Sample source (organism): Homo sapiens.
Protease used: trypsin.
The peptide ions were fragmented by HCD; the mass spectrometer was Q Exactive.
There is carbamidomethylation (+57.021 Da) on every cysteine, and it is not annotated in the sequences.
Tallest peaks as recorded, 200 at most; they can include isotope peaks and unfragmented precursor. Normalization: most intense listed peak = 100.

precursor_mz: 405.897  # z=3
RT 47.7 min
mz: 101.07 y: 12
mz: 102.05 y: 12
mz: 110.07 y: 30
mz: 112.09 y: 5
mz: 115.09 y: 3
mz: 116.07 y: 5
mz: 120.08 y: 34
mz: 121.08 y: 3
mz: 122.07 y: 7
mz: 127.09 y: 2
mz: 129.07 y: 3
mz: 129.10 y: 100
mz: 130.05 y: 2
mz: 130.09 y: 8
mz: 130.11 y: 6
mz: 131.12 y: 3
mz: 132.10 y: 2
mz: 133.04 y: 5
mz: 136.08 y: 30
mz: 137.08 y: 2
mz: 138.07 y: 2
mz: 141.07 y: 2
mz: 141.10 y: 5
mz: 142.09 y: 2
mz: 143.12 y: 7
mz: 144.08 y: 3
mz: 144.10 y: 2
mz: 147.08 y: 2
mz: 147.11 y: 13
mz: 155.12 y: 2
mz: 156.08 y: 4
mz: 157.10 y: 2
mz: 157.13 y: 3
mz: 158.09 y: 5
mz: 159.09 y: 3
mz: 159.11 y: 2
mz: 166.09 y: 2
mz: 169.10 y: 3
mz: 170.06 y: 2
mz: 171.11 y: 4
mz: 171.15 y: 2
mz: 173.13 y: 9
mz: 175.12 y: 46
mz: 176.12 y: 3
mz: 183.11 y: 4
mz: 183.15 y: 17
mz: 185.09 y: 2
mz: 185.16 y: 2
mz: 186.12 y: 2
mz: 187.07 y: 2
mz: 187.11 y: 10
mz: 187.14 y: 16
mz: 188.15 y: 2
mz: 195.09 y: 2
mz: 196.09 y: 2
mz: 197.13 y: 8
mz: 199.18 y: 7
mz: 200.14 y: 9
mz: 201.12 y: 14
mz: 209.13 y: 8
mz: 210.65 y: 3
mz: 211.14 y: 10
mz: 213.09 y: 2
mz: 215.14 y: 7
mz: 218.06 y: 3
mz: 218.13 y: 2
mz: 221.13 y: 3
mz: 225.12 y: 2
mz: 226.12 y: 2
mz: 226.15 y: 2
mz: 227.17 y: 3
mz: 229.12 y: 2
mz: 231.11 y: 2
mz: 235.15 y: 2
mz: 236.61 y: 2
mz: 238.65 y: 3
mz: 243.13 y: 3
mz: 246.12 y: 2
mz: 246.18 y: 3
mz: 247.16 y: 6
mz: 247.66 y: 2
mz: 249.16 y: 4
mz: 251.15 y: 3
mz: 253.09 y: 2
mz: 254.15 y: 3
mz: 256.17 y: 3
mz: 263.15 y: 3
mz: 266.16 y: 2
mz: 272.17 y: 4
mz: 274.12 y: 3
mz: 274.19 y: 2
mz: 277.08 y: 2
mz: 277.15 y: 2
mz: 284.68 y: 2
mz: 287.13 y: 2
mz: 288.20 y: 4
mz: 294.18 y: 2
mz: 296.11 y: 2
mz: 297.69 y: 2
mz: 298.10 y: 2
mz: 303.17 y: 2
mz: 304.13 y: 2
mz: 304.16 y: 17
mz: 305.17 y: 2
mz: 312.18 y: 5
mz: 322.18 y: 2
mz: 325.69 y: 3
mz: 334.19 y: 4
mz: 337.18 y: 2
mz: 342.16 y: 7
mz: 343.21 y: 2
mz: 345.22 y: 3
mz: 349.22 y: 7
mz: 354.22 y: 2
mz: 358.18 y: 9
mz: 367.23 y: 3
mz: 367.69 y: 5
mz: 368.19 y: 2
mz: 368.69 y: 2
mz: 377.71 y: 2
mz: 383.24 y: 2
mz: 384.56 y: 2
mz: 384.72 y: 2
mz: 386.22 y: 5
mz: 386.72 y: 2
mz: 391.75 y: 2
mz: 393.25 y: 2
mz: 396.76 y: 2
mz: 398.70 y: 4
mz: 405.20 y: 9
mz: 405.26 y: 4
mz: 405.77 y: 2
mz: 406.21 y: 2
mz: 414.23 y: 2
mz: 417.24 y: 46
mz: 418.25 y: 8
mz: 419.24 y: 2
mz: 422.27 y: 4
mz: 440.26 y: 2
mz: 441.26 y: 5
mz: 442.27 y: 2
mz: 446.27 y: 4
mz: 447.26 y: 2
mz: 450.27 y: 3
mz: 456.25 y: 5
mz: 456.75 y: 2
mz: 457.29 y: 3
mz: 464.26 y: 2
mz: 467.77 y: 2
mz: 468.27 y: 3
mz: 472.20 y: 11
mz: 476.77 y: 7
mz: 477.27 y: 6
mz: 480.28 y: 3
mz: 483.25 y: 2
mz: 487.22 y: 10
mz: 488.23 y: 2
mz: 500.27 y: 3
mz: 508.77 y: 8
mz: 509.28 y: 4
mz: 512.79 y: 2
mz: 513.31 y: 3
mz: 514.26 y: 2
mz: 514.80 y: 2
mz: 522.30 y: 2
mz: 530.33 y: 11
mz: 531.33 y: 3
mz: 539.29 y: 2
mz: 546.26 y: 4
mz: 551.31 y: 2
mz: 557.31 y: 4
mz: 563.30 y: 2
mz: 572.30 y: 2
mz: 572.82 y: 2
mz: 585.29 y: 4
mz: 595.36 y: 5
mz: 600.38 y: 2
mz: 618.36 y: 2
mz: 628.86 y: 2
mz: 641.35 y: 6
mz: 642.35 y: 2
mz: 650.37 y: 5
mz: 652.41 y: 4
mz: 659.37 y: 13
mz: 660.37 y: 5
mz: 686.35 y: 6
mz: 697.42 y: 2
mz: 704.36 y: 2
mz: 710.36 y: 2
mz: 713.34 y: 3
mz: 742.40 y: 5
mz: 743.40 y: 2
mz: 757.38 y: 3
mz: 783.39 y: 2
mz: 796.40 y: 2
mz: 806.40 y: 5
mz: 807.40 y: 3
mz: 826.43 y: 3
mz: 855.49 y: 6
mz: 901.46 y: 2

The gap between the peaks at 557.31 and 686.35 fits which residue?
Between the peaks lies a gap of 129.04, matching glutamate (E), for which the residue mass is 129.04.

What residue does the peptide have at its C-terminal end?
Arginine (R).

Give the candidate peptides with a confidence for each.
AKPLM(ox)ELIER (confidence 98%)

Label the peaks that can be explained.
102.05 imm E, 112.09 imm R-NH3, 158.09 y(1)-NH3+, 175.12 y(1)+, 176.12 y(1)+ isotope, 183.11 b(2)-NH3+, 197.13 b(4)-NH3++, 200.14 b(2)+, 209.13 y(3)++, 287.13 y(2)-NH3+, 304.16 y(2)+, 305.17 y(2)+ isotope, 358.18 internal PLM(ox), 384.56 parent-CH4SO+++, 393.25 b(4)-NH3+, 417.24 y(3)+, 418.25 y(3)+ isotope, 476.77 y(8)-CH4SO++, 477.27 y(8)-CH4SO++ isotope, 487.22 internal PLM(ox)E, 500.27 y(8)-NH3++, 508.77 y(8)++, 509.28 y(8)++ isotope, 513.31 y(4)-NH3+, 530.33 y(4)+, 531.33 y(4)+ isotope, 557.31 b(5)+, 572.82 y(9)++, 641.35 y(5)-H2O+, 642.35 y(5)-H2O+ isotope, 659.37 y(5)+, 660.37 y(5)+ isotope, 686.35 b(6)+, 806.40 y(6)+, 807.40 y(6)+ isotope, 855.49 y(7)-CH4SO+, 901.46 y(7)-H2O+

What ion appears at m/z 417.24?
The peak at m/z 417.24 is y(3)+: the last 3 residues (IER), charge 1+.

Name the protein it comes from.
Endothelin-converting enzyme 1 (ECE1, P42892), residues 196 to 205.

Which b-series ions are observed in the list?
b2, b5 and b6.

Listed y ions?
y1, y2, y3, y4, y5, y6, y8 and y9.